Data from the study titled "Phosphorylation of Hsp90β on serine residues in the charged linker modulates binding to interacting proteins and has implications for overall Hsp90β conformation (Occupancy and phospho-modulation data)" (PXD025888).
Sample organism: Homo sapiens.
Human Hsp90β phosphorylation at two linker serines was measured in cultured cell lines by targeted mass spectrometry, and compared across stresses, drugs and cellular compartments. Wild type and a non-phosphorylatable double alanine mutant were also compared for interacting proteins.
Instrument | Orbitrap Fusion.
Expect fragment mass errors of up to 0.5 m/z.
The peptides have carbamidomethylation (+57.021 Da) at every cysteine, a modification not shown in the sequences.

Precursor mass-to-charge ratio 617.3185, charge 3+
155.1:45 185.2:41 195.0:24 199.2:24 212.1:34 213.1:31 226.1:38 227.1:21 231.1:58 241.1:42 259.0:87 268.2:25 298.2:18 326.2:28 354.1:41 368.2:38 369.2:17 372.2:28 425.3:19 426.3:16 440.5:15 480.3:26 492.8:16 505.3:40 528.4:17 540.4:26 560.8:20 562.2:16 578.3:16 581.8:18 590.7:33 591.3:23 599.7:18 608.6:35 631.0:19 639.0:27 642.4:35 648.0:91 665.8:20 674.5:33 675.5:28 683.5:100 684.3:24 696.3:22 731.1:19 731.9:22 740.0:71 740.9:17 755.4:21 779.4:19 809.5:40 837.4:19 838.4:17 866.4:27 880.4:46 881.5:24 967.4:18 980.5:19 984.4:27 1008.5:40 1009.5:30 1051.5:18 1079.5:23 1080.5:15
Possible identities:
* EEILANGGSLSHHHGVGK(+8.01): firm, 99%
Modified residues: a heavy SILAC label on K18 | Calculated mass: 1848.9322 Da | Protein's organism: Homo sapiens | Measured neutral mass: 1848.934 Da
Annotation: 155.1 (y1); 212.1 (y2); 231.1 (a2); 241.1 (b2-H2O); 259.0 (b2); 354.1 (b3-H2O); 368.2 (y4); 372.2 (b3); 492.8 (b10(2+)); 505.3 (y5); 562.2 (y11(2+)); 581.8 (y12-H2O(2+)); 590.7 (y12(2+)); 642.4 (y6); 648.0 (y13(2+)); 683.5 (y14(2+)); 740.0 (y15(2+)); 779.4 (y7); 866.4 (y8); 984.4 (b10)